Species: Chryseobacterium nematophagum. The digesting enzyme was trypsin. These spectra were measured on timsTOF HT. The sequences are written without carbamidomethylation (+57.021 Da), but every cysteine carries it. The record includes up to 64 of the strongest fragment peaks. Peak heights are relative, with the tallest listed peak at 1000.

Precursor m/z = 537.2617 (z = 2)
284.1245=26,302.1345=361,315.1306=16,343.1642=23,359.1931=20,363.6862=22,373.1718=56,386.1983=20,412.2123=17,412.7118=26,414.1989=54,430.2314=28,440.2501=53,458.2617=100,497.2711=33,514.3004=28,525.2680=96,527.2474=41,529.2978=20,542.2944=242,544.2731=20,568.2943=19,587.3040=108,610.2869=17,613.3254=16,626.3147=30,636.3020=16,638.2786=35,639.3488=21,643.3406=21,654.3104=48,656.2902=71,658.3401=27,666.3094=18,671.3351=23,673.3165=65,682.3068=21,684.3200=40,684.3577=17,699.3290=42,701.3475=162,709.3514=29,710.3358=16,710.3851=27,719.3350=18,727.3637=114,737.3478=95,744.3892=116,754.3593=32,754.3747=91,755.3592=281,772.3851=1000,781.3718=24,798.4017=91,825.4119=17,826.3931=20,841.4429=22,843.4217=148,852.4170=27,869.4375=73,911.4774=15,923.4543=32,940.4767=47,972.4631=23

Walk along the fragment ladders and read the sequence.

The precursor at m/z 537.2617 with charge 2+ has a neutral mass of 1072.509 Da.

y series (read from the C-terminus; start 19.018, water plus a proton):
y 302.1345: +283.1167 = a gap, perhaps P + W
y 373.1718: +71.0373 = A
y 843.4217: +470.2499 = a gap of unknown composition
y 972.4631: +129.0414 = E
Gap between the last y ion and the whole peptide (MH+): 101.05 = T

The b series is read from the N-terminus and starts from a proton (1.007):
b 359.1931: +358.1858 = a gap of unknown composition
b 458.2617: +99.0686 = V
b 587.3040: +129.0423 = E
b 701.3475: +114.0435 = N
b 772.3851: +71.0376 = A
b 869.4375: +97.0524 = P
b 940.4767: +71.0392 = A
The gap from the last b ion to the whole peptide (MH+, less water) is 115.03, which corresponds to D

From b 359.1931, y 843.4217 and the neutral mass: 128.09 = K

With a calculated mass of 1072.504 Da, TEKVENAPAD is the matched peptide.

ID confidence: 0.99
Fragment matches:
302.1345,y(3)+
373.1718,y(4)+
843.4217,y(8)+
972.4631,y(9)+
359.1931,b(3)+
458.2617,b(4)+
587.3040,b(5)+
701.3475,b(6)+
772.3851,b(7)+
869.4375,b(8)+
940.4767,b(9)+
284.1245,y(3)-H2O+
825.4119,y(8)-H2O+
826.3931,y(8)-NH3+
440.2501,b(4)-H2O+
684.3200,b(6)-NH3+
754.3747,b(7)-H2O+
755.3592,b(7)-NH3+
852.4170,b(8)-NH3+
923.4543,b(9)-NH3+
744.3892,a(7)+
841.4429,a(8)+
315.1306,internal ENA
343.1642,internal VEN
414.1989,internal VENA